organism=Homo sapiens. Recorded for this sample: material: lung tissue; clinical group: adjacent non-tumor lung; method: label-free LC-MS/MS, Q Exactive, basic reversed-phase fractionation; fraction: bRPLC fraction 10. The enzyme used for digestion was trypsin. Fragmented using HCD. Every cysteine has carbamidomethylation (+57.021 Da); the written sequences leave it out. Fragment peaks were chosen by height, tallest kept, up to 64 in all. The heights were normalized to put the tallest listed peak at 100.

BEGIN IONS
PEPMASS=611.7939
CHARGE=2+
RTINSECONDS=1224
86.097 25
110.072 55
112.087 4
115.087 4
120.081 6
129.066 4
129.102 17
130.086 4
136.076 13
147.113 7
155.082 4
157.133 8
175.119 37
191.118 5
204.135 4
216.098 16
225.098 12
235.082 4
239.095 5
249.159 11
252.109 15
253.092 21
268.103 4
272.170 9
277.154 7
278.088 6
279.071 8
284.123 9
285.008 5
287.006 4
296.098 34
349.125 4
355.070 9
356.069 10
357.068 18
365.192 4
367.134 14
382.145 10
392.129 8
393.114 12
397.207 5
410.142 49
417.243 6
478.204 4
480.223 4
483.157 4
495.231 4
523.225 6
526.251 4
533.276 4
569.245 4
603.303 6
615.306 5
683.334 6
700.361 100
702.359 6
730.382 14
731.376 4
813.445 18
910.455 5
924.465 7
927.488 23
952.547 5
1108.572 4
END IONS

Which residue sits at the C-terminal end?
Residue: arginine (R).

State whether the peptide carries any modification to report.
Yes. Modification(s): carbamylation on the N-terminus.

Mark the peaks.
86.097 = imm L/I, 110.072 = imm H, 112.087 = imm R-17, 155.082 = internal-PG, 175.119 = y1, 252.109 = internal-HN, 268.103 = a2, 278.088 = b2-18, 284.123 = internal-PGE, 296.098 = b2, 365.192 = internal-HNI, 382.145 = a3, 392.129 = b3-18, 393.114 = b3-17, 397.207 = internal-IPGE, 410.142 = b3, 417.243 = y3, 495.231 = a4, 523.225 = b4, 526.251 = internal-PGELE, 603.303 = y5, 683.334 = y6-17, 700.361 = y6, 813.445 = y7, 910.455 = y8-17, 927.488 = y8

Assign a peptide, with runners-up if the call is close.
(+43.01)-DHNIPGELER - near certain

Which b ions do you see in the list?
b2, b3 and b4.

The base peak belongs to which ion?
Peak m/z 700.361 -> y6: the last 6 residues (PGELER), charge 1+.